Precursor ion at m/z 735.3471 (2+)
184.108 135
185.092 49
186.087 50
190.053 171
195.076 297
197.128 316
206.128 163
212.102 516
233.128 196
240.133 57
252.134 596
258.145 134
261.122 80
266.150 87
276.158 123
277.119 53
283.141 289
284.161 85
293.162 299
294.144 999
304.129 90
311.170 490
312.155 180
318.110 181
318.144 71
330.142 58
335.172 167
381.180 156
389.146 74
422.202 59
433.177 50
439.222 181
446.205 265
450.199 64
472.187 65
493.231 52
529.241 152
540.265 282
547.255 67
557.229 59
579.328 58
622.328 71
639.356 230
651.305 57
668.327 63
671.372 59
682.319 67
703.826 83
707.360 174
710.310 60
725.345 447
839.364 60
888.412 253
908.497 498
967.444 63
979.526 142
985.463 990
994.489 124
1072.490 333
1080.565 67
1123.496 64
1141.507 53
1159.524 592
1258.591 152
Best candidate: NPVSSPYGQTYEK, probability 0.99
Mods: none
Elemental formula: C65H96N16O23
Error: -2.6 ppm
Taxon: Leishmania mexicana
Interpreted peaks: a_2 = 184.108 | int. SP = 185.092 | int. GQ = 186.087 | b_2-NH3 = 195.076 | int. PV = 197.128 | b_2 = 212.102 | int. PY-CO = 233.128 | y_2-H2O = 258.145 | int. PY = 261.122 | int. PVS-H2O = 266.150 | y_2 = 276.158 | int. PVS = 284.161 | b_3-H2O = 293.162 | b_3-NH3 = 294.144 | b_3 = 311.170 | int. PYG = 318.144 | b_4-NH3 = 381.180 | y_3 = 439.222 | int. PYGQ = 446.205 | int. YGQT = 450.199 | y_8++ = 493.231 | y_4 = 540.265 | y_5-NH3 = 651.305 | y_5 = 668.327 | int. PYGQTY = 710.310 | y_6 = 725.345 | y_7 = 888.412 | y_8-H2O = 967.444 | y_8 = 985.463 | y_9 = 1072.490 | y_10-H2O = 1141.507 | y_10 = 1159.524 | y_11 = 1258.591

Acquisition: The sample is from Leishmania mexicana MHOM/GT/2001/U1103. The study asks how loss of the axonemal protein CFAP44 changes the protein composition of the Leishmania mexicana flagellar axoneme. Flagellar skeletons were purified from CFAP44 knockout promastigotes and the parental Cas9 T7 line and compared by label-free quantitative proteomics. Sample details: strain: MHOM/GT/2001/U1103 Cas9 T7; material: flagellar skeletons (axonemes) of promastigotes; genotype: parental (Cas9 T7); extract: detergent- and salt-insoluble flagellar skeleton fraction. Proteins were digested with trypsin. Mass spectrometer: Q Exactive. Fragmentation method: HCD.